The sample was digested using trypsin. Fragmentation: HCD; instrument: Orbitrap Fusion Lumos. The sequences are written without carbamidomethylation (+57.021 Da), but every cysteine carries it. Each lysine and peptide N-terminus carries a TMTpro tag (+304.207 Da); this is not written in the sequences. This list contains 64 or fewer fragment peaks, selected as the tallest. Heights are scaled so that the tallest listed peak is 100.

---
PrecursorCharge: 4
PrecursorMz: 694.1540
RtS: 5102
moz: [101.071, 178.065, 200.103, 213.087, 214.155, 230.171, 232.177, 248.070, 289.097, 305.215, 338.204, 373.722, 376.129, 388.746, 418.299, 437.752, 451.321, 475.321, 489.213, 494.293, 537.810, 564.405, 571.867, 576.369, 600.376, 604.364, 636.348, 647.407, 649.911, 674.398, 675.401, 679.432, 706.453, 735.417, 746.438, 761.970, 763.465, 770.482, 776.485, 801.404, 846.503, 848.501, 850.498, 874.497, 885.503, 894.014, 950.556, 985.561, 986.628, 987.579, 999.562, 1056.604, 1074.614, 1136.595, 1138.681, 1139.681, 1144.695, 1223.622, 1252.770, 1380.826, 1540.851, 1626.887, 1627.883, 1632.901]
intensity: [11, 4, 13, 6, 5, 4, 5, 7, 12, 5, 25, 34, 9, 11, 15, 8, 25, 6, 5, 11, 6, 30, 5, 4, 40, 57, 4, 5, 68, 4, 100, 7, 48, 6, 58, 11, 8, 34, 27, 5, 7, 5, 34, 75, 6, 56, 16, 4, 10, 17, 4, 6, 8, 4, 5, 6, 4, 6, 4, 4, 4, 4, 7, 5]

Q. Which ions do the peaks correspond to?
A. 451.321: y1 +K, 564.405: y2 +I, 679.432: y3 +D, 776.485: y4 +P, 388.746: y4++, 986.628: y6 +PL, 571.867: y7++ +R, 600.376: y8++ +G, 649.911: y9++ +V, 706.453: y10++ +I, 770.482: y11++ +Q, 850.498: y12++ +C, 894.014: y13++ +S, 950.556: y14++ +L, 418.299: b1 +L, 475.321: b2 +G, 604.364: b3 +E, 675.401: b4 +A, 746.438: b5 +A, 874.497: b6 +Q, 987.579: b7 +L, 1074.614: b8 +S, 999.562: b16++, 761.970: y11-NH3++, 1056.604: b8-H2O, 576.369: a3, 647.407: a4, 846.503: a6, 200.103: internal-AQ, 213.087: internal-PD, 248.070: internal-SC, 289.097: internal-CQ, 376.129: internal-SCQ, 489.213: internal-QLSC, 101.071: imm(Q), 305.215: intact tag

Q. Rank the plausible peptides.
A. LGEAAQLSCQIVGRPLPDIK
Match confidence: 99%
Other contenders: none

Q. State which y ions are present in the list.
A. y1, y2, y3, y4, y6, y7, y8, y9, y10, y11, y12, y13 and y14.

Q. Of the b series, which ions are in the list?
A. b1, b2, b3, b4, b5, b6, b7, b8 and b16.

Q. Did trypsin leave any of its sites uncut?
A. No missed cleavages.